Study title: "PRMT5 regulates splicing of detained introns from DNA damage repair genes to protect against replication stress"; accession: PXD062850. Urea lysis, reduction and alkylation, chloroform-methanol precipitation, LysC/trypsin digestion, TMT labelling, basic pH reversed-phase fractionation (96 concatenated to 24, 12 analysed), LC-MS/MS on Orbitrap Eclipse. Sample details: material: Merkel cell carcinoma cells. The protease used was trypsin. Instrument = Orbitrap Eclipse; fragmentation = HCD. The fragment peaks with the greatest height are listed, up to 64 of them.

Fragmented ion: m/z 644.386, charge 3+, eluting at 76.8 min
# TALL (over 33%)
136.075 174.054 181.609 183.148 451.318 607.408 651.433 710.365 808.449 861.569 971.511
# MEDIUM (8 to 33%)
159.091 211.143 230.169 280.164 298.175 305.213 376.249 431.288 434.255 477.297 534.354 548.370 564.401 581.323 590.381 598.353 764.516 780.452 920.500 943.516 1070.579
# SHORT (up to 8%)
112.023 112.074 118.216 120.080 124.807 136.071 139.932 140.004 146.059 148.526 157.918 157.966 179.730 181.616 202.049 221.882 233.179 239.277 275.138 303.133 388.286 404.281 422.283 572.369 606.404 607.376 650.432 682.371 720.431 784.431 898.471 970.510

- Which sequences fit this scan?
  (tmtpro)-ATLW(diox)YVPLSLK(tmtpro)
Certainty: strong
Lower-ranked matches: none

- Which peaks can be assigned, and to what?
  808.449 = b(4), 451.318 = y(1), 861.569 = y(5), 651.433 = y(3), 136.075 = Imm-Y, 971.511 = b(5), 183.148 = int. PL-CO, 1070.579 = b(6), 564.401 = y(2), 943.516 = a(5), 590.381 = b(3), 431.288 = y(5)++, 211.143 = int. PL, 159.091 = Imm-W, 477.297 = b(2), 305.213 = whole tag, 764.516 = y(4), 376.249 = b(1), 298.175 = int. PLS, 780.452 = a(4), 280.164 = int. PLS-H2O, 572.369 = b(3)-H2O, 422.283 = y(5)-H2O++

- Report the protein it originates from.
  Cytosolic acyl coenzyme A thioester hydrolase (ACOT7, O00154), residues 158 to 168.

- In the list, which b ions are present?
  b1, b2, b3, b4, b5 and b6.

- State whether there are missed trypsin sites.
  No missed cleavages.

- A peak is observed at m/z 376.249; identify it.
  The ion at m/z 376.249 is b(1), corresponding to the first residue (A), charge 1+.